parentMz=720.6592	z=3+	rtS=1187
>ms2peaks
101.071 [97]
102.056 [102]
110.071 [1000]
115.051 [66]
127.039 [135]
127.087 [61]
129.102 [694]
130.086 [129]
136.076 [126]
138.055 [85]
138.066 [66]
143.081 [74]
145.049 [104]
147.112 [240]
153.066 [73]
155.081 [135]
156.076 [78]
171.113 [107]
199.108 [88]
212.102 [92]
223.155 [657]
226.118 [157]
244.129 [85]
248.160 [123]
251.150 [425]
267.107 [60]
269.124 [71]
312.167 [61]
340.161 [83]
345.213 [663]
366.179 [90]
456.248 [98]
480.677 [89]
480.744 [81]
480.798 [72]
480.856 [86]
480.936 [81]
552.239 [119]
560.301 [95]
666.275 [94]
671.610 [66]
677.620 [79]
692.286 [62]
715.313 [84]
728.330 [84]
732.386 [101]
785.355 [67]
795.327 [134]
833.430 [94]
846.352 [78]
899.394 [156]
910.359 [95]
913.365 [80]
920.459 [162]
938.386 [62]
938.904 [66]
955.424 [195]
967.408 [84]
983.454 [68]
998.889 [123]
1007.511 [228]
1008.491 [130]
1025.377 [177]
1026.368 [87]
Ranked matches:
#1 HIDADNEDDKSSTTASQPTK: 99%
Formula: C86H138N26O39 | Calculated mass: 2158.9614 Da | Precursor mass error: -2.6 ppm | Explained intensity: 66% | Source protein: Uncharacterized protein CG4951 (CG4951, A1A708) | Position in protein: 174-193 | Neutral mass: 2158.956 Da | Order taken from the database: H1-I2, A4-D5, T14-A15, S16-Q17
Annotated peaks: 110.071 imm(H), 129.102 y1-18, 345.213 y3, 223.155 a2, 251.150 b2, 147.112 y1, 1007.511 y10, 955.424 y18(2+), 1025.377 b9, 920.459 y9, 226.118 internal QP, 795.327 b7, 130.086 y1-17, 248.160 y2, 552.239 b5, 171.113 internal PT-28, 102.056 imm(E), 732.386 y7, 456.248 y4-17, 101.071 imm(Q), 910.359 b8, 560.301 y5, 833.430 y8, 666.275 b6, 366.179 b3, 199.108 internal PT, 244.129 internal DK

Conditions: Origin (species): Drosophila melanogaster. Enzyme: trypsin. Setup: Q Exactive, HCD.